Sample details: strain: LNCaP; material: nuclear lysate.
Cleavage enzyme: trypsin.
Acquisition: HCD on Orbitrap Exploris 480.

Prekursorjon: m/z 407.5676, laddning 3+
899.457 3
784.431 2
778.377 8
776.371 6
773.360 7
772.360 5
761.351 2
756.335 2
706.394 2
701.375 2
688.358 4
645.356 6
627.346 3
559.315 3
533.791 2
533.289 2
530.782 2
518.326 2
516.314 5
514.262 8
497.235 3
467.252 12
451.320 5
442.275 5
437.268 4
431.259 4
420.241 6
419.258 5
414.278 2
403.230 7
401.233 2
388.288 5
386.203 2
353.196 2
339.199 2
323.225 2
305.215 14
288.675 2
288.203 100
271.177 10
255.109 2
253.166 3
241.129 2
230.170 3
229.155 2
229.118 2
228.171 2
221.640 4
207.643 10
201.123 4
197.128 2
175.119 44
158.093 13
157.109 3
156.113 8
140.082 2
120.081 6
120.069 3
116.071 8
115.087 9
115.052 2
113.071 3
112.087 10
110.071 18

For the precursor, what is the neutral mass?
In daltons, 1219.681, from (m/z − 1.00728) × 3.

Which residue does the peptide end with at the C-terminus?
Arginine, symbol R.

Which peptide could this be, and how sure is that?
[TMTpro]-DRELDLR
Match confidence: very strong
Close rivals: n/a

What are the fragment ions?
112.087 = immonium R-NH3, 157.109 = y1-H2O, 158.093 = y1-NH3, 175.119 = y1, 201.123 = LD-CO internal, 229.118 = LD internal, 271.177 = y2-NH3, 288.203 = y2, 288.675 = b2 2+, 305.215 = intact tag, 353.196 = b3 2+, 386.203 = y3-NH3, 401.233 = y6 2+, 403.230 = y3, 420.241 = b1, 467.252 = b5 2+, 514.262 = RELD internal, 516.314 = y4, 559.315 = b2-NH3, 627.346 = y5-H2O, 645.356 = y5, 688.358 = b3-NH3, 784.431 = y6-NH3

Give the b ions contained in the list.
b1, b2, b3 and b5.

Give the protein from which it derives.
U2 small nuclear ribonucleoprotein A' (SNRPA1, P09661), residues 21 to 27.

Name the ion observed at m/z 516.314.
The ion y4 gives the peak at m/z 516.314; it corresponds to the last 4 residues (LDLR), charge 1+.